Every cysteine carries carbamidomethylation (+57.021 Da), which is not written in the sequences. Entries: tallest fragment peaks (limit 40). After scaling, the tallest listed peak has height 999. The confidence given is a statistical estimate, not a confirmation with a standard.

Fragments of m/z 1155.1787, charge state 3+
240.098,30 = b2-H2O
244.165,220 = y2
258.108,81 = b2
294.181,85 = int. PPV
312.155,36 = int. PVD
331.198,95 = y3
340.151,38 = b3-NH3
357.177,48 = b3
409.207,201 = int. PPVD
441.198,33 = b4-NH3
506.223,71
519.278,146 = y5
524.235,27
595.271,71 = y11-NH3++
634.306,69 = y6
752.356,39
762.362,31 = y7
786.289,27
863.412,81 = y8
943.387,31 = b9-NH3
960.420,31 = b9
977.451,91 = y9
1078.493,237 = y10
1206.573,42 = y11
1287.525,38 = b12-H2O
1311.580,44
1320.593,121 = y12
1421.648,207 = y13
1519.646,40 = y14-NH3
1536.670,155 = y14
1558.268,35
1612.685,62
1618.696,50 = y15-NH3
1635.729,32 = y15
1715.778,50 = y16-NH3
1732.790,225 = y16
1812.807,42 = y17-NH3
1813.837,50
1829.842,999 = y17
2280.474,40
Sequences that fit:
1. QEVTTASNEDTESQNPPVDTNQTNTQDSTSPK | very high
Elemental formula: C137H219N41O64; Precursor error: +0.0 ppm; Share of listed intensity explained: 90%; Backbone bonds with an ion: 18 of 31; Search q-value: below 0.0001; Observed mass: 3462.514 Da

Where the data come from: Biological source: Schistosoma mansoni. Digestion of the proteins employed trypsin. MS/MS acquired on Q Exactive HF.